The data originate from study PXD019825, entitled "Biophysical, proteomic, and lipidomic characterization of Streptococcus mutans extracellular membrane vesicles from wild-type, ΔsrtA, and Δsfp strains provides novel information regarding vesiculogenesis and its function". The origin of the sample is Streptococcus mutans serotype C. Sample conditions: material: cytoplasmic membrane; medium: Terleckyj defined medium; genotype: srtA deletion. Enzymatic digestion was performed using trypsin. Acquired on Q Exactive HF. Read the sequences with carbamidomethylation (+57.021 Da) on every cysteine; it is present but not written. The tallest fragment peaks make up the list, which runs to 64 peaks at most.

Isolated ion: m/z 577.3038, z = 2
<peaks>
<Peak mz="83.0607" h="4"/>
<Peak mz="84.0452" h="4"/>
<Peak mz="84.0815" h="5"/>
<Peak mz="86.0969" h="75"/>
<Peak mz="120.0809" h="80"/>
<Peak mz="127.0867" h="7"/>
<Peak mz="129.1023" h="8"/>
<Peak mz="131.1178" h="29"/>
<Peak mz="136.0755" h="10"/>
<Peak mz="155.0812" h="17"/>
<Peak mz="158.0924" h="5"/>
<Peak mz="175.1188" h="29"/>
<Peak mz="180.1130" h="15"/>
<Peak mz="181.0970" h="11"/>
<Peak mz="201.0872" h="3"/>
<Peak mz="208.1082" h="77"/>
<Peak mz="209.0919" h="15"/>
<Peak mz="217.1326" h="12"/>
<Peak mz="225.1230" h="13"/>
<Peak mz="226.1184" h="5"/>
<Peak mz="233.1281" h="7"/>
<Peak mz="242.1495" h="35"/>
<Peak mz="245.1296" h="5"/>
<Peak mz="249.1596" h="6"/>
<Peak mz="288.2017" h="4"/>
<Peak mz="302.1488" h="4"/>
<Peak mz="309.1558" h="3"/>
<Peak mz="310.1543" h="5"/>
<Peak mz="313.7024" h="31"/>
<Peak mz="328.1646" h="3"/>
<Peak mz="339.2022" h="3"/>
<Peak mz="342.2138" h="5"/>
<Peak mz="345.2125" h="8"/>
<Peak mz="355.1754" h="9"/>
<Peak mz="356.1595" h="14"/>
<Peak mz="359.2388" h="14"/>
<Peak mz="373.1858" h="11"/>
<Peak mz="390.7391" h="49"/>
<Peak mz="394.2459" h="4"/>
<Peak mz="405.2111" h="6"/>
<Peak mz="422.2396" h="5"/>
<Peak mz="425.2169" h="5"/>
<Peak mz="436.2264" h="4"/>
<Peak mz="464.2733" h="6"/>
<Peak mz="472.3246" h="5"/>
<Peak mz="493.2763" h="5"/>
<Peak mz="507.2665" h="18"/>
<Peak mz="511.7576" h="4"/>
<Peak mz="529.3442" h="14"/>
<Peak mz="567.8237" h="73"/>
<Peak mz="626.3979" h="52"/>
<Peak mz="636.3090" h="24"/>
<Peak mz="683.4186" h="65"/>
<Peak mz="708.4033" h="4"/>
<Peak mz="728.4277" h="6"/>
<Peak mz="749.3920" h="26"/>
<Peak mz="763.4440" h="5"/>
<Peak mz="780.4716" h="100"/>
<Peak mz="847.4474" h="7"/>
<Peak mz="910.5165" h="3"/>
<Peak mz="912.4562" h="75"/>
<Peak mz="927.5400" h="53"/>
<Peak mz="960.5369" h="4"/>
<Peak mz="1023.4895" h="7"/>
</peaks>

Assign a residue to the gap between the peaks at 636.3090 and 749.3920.
The gap amounts to 113.0830; the matching residue is leucine or isoleucine (L/I) at residue mass 113.0841.

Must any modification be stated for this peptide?
No, none.

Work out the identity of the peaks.
- 84.0452: imm E-H2O
- 86.0969: imm L/I
- 120.0809: imm F
- 136.0755: imm Y
- 158.0924: y1-NH3+
- 175.1188: y1+
- 225.1230: b2-NH3+
- 242.1495: b2+
- 405.2111: b3+
- 436.2264: y3+
- 507.2665: y4+
- 511.7576: y8-H2O++
- 636.3090: y5+
- 749.3920: y6+
- 912.4562: y7+
- 1023.4895: y8-NH3+

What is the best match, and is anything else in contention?
1. LQYLEAFNR	very high
Likely also present: QPFPGPGLAIR, charge 2, m/z 576.83; its peaks: b2+ 226.1184, y2+ 288.2017, y3+ 359.2388, b3+ 373.1858, y4+ 472.3246, y5+ 529.3442, y6+ 626.3979, y7+ 683.4186, y8+ 780.4716, y9+ 927.5400